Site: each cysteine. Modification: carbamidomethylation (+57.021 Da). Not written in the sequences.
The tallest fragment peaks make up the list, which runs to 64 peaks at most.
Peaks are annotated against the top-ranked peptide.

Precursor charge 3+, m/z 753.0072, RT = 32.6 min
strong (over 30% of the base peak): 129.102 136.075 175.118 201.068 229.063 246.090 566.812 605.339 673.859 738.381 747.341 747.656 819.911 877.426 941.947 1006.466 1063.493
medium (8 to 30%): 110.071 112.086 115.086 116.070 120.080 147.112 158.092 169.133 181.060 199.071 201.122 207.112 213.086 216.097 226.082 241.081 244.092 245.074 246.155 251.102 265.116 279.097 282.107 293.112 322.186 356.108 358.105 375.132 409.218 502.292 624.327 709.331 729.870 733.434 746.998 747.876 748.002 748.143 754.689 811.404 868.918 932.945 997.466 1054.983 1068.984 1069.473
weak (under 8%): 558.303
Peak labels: 1006.47 y16^2+, 877.43 y14^2+, 819.91 y13^2+, 136.08 immonium Y, 941.95 y15^2+, 246.09 b2, 566.81 y9^2+, 175.12 y1, 605.34 y5, 1063.49 y17^2+, 738.38 y12^2+, 673.86 y11^2+, 229.06 b2-NH3, 251.10 int(DY-CO), 502.29 y8^2+, 244.09 int(NE), 624.33 y10^2+, 375.13 b3, 733.43 y6, 997.47 y16-H2O^2+, 358.11 b3-NH3, 932.95 y15-H2O^2+, 216.10 int(NE-CO), 226.08 int(NE-H2O), 158.09 y1-NH3, 245.07 int(ED), 1054.98 y17-NH3^2+, 709.33 y17^3+, 747.00 precursor-H2O^3+, 112.09 immonium R-NH3, 293.11 int(YE), 120.08 immonium F, 279.10 int(DY), 811.40 y13-NH3^2+, 409.22 y3, 868.92 y14-NH3^2+, 729.87 y12-NH3^2+, 265.12 int(YE-CO), 322.19 y2, 558.30 y9-NH3^2+
Best candidate: MNEEDYEVDENRKPVSFR (99%)
Modified residues: none | Share of listed intensity explained: 71% | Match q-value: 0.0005 | Organism: Homo sapiens | Cleavage: one end was not made by the enzyme

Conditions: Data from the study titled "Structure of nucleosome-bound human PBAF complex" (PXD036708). The sample material stems from Homo sapiens. Recorded for this sample: strain: Expi293F; material: purified recombinant PBAF complex bound to acetylated nucleosome; treatment: DSS cross-linking with ADP-BeF3. Proteolysis: trypsin. Instrument used: Q Exactive. Fragmentation used: HCD.